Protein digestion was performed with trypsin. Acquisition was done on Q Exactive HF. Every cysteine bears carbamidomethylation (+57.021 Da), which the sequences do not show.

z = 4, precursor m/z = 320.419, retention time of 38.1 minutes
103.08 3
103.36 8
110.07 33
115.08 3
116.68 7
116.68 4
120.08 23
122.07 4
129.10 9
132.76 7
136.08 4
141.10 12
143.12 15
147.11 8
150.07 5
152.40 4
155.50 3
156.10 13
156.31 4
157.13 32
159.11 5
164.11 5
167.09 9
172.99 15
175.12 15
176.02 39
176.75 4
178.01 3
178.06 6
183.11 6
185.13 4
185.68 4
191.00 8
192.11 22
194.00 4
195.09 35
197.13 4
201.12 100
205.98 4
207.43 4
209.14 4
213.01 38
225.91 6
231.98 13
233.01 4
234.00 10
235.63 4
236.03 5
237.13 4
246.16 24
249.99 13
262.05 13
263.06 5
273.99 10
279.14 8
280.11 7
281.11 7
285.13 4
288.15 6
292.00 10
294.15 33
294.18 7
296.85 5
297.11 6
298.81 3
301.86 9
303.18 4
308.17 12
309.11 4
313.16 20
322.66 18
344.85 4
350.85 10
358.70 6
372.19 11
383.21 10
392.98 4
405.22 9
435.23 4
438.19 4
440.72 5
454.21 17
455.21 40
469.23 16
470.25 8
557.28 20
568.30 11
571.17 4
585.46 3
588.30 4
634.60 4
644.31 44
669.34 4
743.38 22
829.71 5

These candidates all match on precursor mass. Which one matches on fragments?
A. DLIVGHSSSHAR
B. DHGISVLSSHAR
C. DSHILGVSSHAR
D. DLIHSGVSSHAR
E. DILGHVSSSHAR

E
Matched b and y fragment ions: 13 for A, 8 for B, 8 for C, 11 for D and 17 for E.

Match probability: 0.99
Ion assignments: 110.07 (immonium H); 175.12 (y1); 192.11 (y3^2); 201.12 (a2); 235.63 (y4^2); 246.16 (y2); 279.14 (y5^2); 294.15 (y8^3); 308.17 (int(LGH)); 313.16 (y9^3); 322.66 (y6^2); 350.85 (y10^3); 372.19 (y7^2); 383.21 (y3); 440.72 (y8^2); 469.23 (y9^2); 470.25 (y4); 557.28 (y5); 644.31 (y6); 743.38 (y7)